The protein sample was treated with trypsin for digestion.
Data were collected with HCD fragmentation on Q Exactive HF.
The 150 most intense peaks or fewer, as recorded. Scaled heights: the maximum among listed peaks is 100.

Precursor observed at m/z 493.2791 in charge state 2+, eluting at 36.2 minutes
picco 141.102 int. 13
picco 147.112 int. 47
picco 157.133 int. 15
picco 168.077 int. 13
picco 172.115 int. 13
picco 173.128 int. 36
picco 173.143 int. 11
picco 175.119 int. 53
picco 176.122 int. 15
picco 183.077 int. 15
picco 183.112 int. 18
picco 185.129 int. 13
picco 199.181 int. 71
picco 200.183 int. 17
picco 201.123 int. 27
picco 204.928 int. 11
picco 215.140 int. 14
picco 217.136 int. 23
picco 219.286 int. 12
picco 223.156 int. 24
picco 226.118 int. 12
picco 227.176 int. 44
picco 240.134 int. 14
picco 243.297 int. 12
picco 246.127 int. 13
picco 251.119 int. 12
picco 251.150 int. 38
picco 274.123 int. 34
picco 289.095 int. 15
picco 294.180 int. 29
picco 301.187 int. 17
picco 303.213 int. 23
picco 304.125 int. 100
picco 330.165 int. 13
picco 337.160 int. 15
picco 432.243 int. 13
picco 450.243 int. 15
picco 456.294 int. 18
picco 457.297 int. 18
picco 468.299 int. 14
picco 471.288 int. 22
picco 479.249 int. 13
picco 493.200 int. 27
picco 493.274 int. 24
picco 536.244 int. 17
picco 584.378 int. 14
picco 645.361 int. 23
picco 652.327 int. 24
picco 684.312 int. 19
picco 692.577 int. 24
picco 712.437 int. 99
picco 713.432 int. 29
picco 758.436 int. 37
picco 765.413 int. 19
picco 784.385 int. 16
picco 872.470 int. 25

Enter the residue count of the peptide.
10 residues in total.

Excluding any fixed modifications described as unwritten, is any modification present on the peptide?
Yes, specifically carbamidomethylation on C2.

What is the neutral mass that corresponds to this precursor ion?
Take the m/z, subtract 1.00728, multiply what remains by 2, and you get 984.544 Da.

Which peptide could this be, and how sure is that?
LC[Carbamidomethyl]GAILGGPK (99%)

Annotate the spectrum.
y_1 = 147.112, y_3 = 301.187, y_5 = 471.288, y_6 = 584.378, y_8 = 712.437, y_9 = 872.470, b_2 = 274.123, a_2 = 246.127, int C[Carbamidomethyl]GA = 289.095

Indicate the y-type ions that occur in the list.
y1, y3, y5, y6, y8 and y9.

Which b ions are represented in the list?
b2.